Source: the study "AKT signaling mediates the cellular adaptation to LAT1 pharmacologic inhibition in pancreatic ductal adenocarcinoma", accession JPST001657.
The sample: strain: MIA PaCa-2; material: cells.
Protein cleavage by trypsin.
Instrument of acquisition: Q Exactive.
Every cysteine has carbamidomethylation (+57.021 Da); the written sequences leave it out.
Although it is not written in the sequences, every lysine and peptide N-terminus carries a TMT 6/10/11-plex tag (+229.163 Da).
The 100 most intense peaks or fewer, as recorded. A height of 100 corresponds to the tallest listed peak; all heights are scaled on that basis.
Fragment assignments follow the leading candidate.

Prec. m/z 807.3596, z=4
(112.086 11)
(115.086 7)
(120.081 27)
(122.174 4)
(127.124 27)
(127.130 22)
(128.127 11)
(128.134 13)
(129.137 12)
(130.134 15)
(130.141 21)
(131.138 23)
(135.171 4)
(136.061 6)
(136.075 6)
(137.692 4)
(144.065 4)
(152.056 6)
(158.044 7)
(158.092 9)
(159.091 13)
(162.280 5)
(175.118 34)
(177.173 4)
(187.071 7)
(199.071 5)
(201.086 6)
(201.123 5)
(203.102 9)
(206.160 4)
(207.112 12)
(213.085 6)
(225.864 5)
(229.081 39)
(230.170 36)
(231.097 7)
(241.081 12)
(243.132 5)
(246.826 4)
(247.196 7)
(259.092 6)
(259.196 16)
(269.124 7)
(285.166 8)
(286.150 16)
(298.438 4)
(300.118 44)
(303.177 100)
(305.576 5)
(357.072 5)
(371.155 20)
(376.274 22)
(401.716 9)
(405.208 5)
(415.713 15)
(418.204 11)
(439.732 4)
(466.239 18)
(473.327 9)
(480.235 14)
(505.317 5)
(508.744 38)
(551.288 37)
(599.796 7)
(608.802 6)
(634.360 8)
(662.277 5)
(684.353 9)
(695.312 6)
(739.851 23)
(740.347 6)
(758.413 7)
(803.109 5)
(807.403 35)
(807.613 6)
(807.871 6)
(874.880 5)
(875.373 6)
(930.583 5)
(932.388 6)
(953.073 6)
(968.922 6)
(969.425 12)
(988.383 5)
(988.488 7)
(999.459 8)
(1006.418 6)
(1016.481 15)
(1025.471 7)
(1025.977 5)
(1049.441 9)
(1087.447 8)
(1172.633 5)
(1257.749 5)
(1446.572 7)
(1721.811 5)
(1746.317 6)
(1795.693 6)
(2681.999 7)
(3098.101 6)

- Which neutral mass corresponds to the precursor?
  It is 3225.409 Da, since (m/z − 1.00728) × 4 gives that value.

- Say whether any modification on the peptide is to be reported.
  No reportable modification.

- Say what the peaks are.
  y2 303.177, b7^2 508.744, whole tag 230.170, y1 175.118, imm. F 120.081, reporter ion 127.124, reporter ion 131.138, b11^2 739.851, reporter ion 127.130, reporter ion 130.141, y2-17 286.150, b7 1016.481, b5^2 415.713, reporter ion 130.134, b6^2 480.235, reporter ion 128.134, imm. W 159.091, reporter ion 129.137, reporter ion 128.127, imm. R-17 112.086, y3 418.204, y1-17 158.092, y16^2 1049.441, b4-17 684.353, b7-17 999.459, y8-17 1087.447, y2-18 285.166, b9-18^2 599.796, a7 988.488, y14^2 932.388, b11^2 M+1 740.347, b9^2 608.802, y10^2 695.312, precursor-17^4 803.109, y13^2 874.880, y5 662.277

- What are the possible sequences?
  REEGEEGISFDTEEERQQWEDDQR 90%